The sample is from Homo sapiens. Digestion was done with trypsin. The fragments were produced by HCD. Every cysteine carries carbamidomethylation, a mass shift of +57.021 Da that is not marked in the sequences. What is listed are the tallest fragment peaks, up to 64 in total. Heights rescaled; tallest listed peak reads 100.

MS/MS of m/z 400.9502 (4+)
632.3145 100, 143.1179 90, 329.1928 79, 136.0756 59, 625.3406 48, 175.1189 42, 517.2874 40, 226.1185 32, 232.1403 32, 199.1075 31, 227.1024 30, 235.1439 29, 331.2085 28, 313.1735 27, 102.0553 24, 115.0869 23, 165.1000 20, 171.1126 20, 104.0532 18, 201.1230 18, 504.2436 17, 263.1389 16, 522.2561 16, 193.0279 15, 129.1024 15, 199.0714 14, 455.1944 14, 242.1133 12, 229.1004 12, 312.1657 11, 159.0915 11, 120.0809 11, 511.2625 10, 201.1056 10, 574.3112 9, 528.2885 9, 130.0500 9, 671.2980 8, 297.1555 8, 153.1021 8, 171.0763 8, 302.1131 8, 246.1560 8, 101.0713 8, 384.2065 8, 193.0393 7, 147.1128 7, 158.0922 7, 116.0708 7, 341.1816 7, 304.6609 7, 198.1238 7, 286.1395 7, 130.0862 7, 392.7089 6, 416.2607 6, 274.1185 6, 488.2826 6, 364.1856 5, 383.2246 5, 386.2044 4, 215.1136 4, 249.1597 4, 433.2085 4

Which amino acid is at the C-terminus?
R = arginine.

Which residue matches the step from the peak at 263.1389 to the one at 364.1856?
Gap of 101.0467 observed, consistent with residue mass 101.0477 for threonine (T).

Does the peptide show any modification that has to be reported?
No, nothing to report.

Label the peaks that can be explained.
175.12 (y1 +R); 232.14 (y2 +G); 329.19 (y3 +P); 165.10 (y3++); 528.29 (y5 +QA); 625.34 (y6 +P); 313.17 (y6++); 263.14 (b2 +YV); 364.19 (b3 +T); 522.26 (b5 +SA); 158.09 (y1-NH3); 215.11 (y2-NH3); 312.17 (y3-NH3); 511.26 (y5-NH3); 304.66 (y6-NH3++); 433.21 (b4-H2O); 504.24 (b5-H2O); 235.14 (a2); 226.12 (internal APG); 297.16 (internal PQA); 455.19 (internal PMPE); 101.07 (immonium Q); 102.06 (immonium E); 104.05 (immonium M); 136.08 (immonium Y)

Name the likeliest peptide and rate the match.
YVTSAPMPEPQAPGR, 99%

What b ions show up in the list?
b2, b3 and b5.

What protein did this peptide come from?
Immunoglobulin heavy constant mu (IGHM, P01871), residues 377 to 391 (other genes whose proteins hold it: 1).